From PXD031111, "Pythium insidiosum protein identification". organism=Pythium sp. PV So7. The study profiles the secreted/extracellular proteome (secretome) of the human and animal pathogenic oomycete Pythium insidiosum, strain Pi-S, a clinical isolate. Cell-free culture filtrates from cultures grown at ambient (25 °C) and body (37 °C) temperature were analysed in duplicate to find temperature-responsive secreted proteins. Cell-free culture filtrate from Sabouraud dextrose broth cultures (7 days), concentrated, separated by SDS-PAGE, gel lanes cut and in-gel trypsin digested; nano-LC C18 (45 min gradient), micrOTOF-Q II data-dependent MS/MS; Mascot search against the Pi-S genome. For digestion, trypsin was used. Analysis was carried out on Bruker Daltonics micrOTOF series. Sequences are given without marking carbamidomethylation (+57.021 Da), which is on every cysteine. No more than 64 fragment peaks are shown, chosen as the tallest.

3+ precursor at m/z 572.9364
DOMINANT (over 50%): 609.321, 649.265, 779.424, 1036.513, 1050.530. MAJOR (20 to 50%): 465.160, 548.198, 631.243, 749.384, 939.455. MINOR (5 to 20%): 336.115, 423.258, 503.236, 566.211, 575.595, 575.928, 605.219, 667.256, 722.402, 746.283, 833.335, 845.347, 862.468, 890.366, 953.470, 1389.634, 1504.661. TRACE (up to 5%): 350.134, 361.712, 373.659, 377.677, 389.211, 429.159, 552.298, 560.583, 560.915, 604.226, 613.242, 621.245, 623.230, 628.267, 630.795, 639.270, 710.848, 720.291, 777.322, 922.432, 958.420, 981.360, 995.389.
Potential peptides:
- AYDETTPCGLGEYLK (high, 99%)
Modifications: only the fixed ones | Calculated monoisotopic mass: 1715.7713 Da | Precursor mass error: +9.4 ppm | Bonds covered: 8 of 14 | Protein: Elicitin (P43SY_010667, A0AAD5LRH5) | Residues: 20-34 | Peptide ends: one end was not made by the enzyme | Order taken from the database: A1-D3, E4-T6, Y13-K15
Peak annotations: 423.258 y3, 552.298 y4, 609.321 y5, 722.402 y6, 361.712 y6(2+), 779.424 y7, 939.455 y8, 1036.513 y9, 350.134 b3, 995.389 b9, 922.432 y8-NH3